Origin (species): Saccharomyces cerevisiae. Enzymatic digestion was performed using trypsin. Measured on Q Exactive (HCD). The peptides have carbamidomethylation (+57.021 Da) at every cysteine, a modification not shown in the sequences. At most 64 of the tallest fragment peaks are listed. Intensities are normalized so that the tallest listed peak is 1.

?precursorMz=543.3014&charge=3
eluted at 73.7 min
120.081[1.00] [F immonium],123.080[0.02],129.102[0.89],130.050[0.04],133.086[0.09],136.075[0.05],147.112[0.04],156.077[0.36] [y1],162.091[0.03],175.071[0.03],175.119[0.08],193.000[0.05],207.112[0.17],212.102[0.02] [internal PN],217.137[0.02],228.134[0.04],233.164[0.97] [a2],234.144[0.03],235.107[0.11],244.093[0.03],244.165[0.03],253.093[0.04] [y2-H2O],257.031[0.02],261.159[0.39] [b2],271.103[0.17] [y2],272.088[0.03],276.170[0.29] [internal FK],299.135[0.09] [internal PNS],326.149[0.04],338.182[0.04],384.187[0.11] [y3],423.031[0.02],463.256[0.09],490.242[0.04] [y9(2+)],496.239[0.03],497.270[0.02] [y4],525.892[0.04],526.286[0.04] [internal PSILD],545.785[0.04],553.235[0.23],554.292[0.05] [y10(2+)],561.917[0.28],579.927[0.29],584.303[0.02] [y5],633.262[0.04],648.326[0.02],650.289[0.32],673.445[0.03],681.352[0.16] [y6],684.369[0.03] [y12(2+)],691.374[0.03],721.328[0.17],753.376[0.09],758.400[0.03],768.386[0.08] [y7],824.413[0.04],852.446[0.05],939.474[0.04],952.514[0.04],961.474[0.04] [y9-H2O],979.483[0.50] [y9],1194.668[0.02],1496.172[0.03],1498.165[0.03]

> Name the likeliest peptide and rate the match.
LFIFKPNSPSILDH
Confidence in the match: 0.99